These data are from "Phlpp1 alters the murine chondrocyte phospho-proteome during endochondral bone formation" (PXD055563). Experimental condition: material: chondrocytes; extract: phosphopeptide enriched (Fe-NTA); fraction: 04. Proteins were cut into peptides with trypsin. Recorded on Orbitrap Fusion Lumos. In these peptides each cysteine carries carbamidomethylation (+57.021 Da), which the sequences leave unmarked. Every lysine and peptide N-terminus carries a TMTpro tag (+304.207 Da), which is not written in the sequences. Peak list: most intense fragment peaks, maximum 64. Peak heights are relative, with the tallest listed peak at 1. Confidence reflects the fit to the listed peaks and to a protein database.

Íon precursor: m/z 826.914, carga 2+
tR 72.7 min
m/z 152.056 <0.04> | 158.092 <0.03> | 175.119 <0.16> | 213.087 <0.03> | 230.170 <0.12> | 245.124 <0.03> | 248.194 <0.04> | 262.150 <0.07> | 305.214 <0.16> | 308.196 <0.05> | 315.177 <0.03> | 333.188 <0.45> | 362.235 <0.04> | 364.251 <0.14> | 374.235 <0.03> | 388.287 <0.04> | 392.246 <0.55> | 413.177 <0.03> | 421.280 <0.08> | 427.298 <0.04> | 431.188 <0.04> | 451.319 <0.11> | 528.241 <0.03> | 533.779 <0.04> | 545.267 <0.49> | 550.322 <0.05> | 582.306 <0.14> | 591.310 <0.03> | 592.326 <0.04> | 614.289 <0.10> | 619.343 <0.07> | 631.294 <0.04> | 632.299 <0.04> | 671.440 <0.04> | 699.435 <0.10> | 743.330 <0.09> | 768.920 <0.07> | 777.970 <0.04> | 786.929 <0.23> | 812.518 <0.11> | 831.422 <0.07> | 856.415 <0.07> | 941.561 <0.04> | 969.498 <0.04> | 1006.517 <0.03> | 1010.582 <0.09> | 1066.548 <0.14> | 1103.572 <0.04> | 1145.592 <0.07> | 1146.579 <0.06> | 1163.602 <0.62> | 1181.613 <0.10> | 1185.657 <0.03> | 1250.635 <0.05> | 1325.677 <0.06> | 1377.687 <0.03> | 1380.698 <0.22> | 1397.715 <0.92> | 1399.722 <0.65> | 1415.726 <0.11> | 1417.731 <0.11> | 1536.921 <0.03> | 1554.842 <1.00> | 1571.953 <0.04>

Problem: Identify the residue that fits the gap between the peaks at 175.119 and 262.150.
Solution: Taking the difference yields 87.031, in agreement with serine (S), residue mass 87.032.

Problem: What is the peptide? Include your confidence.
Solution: SPPLLES(+79.97)PDASR, probability 0.99

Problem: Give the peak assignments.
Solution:
y(1)	175.119
y(2)	262.150
y(3)	333.188
y(5)	545.267
y(11)²⁺	631.294
b(1)	392.246
b(4)	699.435
b(5)	812.518
b(6)	941.561
y(1)-NH3	158.092
y(2)-NH3	245.124
y(3)-H2O	315.177
y(4)-NH3	431.188
y(5)-NH3	528.241
y(6)-H3PO4	614.289
y(7)-H3PO4	743.330
y(8)-H3PO4	856.415
y(9)-H3PO4	969.498
y(10)-H3PO4	1066.548
y(10)-H3PO4²⁺	533.779
y(11)-H3PO4	1163.602
y(11)-H3PO4²⁺	582.306
b(7)-H3PO4	1010.582
a(1)	364.251
a(4)	671.440
internal PD	213.087
internal PPL	308.196
internal PPLL	421.280
internal PPLLE	550.322
intact tag	305.214

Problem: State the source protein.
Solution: Sorting nexin-17 (Snx17, Q8BVL3), residues 415 to 426.

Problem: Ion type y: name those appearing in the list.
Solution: y1, y2, y3, y5 and y11.